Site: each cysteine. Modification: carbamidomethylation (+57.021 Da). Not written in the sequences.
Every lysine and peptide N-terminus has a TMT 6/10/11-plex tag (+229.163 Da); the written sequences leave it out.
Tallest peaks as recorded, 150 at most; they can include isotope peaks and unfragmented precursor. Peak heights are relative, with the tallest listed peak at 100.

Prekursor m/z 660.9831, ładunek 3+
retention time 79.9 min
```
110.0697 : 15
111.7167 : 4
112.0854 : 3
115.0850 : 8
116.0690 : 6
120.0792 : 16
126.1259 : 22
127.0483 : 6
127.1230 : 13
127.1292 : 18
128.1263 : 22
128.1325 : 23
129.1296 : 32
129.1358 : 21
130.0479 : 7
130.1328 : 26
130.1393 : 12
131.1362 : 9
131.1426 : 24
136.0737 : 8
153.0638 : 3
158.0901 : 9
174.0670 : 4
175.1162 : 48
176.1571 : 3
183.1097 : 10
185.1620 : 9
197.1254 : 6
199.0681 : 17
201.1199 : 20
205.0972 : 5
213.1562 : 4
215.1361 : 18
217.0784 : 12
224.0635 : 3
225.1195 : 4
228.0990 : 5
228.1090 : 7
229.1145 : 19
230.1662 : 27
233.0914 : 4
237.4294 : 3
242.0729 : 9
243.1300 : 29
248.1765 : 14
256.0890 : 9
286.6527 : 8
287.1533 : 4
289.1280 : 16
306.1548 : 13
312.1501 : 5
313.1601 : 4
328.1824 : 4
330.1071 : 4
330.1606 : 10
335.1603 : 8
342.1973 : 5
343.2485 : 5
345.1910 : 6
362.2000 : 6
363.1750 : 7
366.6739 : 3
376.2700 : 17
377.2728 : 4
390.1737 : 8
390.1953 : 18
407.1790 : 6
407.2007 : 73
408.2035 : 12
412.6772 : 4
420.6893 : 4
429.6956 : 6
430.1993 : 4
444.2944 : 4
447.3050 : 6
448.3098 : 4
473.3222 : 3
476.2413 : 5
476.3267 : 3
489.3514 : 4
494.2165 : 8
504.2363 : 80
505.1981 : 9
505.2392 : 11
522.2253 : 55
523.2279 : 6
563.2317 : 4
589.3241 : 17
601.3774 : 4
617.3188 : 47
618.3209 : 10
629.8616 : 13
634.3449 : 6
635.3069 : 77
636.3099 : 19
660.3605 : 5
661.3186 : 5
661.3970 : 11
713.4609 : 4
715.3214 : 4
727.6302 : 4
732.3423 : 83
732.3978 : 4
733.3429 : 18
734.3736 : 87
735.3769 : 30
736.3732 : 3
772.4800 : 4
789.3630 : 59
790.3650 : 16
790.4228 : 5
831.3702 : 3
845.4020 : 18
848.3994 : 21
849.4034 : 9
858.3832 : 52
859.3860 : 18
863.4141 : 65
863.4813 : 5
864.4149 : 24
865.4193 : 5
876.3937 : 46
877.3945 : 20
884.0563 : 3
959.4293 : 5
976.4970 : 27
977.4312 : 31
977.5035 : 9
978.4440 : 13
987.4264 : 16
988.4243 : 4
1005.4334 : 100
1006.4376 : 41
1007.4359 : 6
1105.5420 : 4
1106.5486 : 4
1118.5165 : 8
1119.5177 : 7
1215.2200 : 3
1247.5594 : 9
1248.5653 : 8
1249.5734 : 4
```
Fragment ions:
112.0854  imm. R-NH3
126.1259  reporter ion
127.1230  reporter ion
127.1292  reporter ion
128.1263  reporter ion
128.1325  reporter ion
129.1296  reporter ion
129.1358  reporter ion
130.1328  reporter ion
130.1393  reporter ion
131.1362  reporter ion
131.1426  reporter ion
158.0901  y1-NH3
175.1162  y1
185.1620  internal VI-CO
199.0681  internal SE-H2O
201.1199  internal LD-CO
205.0972  internal TM-CO
213.1562  internal VI
215.1361  internal EL-CO
217.0784  internal SE
225.1195  internal EL-H2O
229.1145  internal LD
230.1662  intact tag
233.0914  internal TM
243.1300  internal EL
289.1280  y2-NH3
306.1548  y2
312.1501  internal SEL-H2O
328.1824  internal VID
330.1606  internal SEL
342.1973  internal LEV
362.2000  a1
390.1737  y3-NH3
390.1953  b1
407.2007  y3
408.2035  y3+i
476.2413  a2
504.2363  b2
505.1981  y4-NH3
505.2392  b2+i
522.2253  y4
523.2279  y4+i
589.3241  a3
617.3188  b3
618.3209  b3+i
635.3069  y5
636.3099  y5+i
715.3214  b4-NH3
732.3423  b4
733.3429  b4+i
734.3736  y6
735.3769  y6+i
789.3630  b5
790.3650  b5+i
845.4020  y7-H2O
848.3994  a6
849.4034  a6+i
858.3832  b6-H2O
859.3860  b6-H2O+i
863.4141  y7
864.4149  y7+i
865.4193  y7+2i
876.3937  b6
877.3945  b6+i
976.4970  y8
977.5035  y8+i
987.4264  b7-H2O
988.4243  b7-H2O+i
1005.4334  b7
1006.4376  b7+i
1007.4359  b7+2i
1105.5420  y9
1106.5486  y9+i
1118.5165  b8
1119.5177  b8+i
1247.5594  b9
1248.5653  b9+i
1249.5734  b9+2i
Likeliest peptide: CNLDGSELEVIDTMR
Reliability: 99%
Formula: C78[13C]4H138N21[15N]O30S2
Calculated monoisotopic mass: 1979.9495 Da
Precursor mass error: -11.1 ppm
Intensity explained: 81%
From protein: Prolow-density lipoprotein receptor-related protein 1 (Lrp1, Q91ZX7)
Location: 1770-1784
Species: Mus musculus
Measured neutral mass: 1979.927 Da
Order not fixed by the main ion series: none

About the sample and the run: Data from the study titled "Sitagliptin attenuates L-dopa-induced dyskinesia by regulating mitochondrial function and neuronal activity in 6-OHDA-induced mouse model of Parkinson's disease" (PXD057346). Sample species: Mus musculus. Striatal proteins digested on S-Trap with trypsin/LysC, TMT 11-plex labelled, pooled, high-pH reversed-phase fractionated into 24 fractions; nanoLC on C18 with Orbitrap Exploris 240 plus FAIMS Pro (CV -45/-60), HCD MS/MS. Recorded for this sample: run type: fraction series; material: striatum; mixed conditions: vehicle + L-dopa and sitagliptin + L-dopa; fraction: fraction 03. Enzymatic digestion was performed using trypsin. Data were collected with HCD fragmentation on Orbitrap Exploris 240.